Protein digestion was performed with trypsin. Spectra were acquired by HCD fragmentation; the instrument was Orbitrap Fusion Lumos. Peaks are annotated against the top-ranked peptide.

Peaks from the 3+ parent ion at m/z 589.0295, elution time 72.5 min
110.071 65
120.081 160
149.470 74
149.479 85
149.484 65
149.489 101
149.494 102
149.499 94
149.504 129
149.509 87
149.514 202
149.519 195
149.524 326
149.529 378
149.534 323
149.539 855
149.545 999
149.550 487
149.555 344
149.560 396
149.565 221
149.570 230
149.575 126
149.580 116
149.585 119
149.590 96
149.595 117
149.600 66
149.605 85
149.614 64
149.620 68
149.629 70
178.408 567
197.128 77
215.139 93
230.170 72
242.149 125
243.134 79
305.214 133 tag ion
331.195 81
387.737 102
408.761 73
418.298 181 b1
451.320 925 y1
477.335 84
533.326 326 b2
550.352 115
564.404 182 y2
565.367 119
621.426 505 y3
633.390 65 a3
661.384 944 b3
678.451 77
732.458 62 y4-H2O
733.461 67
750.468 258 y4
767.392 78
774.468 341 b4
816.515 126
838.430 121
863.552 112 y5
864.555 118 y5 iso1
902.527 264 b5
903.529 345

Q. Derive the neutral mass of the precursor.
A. First m/z − 1.00728, then × 3: 1764.067 Da.

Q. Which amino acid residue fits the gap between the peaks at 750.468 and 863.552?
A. It works out to 113.084, which fits leucine or isoleucine (L/I) (residue mass 113.084).

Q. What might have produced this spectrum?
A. (tmtpro)-LDQLQLEGLK(tmtpro)
Certainty: 0.99

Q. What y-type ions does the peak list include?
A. y1, y2, y3, y4 and y5.

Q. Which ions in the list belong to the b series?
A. b1, b2, b3, b4 and b5.